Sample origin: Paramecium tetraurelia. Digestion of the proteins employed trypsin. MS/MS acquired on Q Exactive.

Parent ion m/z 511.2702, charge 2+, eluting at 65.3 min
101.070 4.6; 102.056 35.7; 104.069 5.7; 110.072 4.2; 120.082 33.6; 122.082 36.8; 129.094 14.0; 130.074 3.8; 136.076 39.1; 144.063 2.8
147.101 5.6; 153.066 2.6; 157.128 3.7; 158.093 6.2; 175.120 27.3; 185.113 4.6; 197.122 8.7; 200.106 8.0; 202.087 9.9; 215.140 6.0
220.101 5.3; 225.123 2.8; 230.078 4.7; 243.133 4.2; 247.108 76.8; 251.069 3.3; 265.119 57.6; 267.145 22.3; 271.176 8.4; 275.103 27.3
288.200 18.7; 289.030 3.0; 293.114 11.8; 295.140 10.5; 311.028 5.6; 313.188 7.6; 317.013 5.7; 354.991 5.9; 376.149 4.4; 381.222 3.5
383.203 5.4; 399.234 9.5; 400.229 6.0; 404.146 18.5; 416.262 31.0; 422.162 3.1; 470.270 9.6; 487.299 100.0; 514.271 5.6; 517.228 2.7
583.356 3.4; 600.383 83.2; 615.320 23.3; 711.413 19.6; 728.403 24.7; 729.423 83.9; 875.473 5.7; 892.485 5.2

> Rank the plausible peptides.
  EYELAQLR, very high

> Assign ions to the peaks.
y1 (175.120), y2 (288.200), y3 (416.262), y4 (487.299), y5 (600.383), y6 (729.423), y7 (892.485), b2 (293.114), b3 (422.162), y1-NH3 (158.093), y2-NH3 (271.176), y3-NH3 (399.234), y4-NH3 (470.270), y5-NH3 (583.356), y6-H2O (711.413), y7-NH3 (875.473), b2-H2O (275.103), b3-H2O (404.146), b4-H2O (517.228), a1 (102.056), a2 (265.119), EL-CO internal (215.140), EL-H2O internal (225.123), EL internal (243.133), LAQ internal (313.188), immonium Q (101.070), immonium Y (136.076)
Further peaks fit a co-eluting peptide: FFITNPQR (2+, m/z 511.78): y3 (400.229), y4 (514.271), y5 (615.320), y6 (728.403)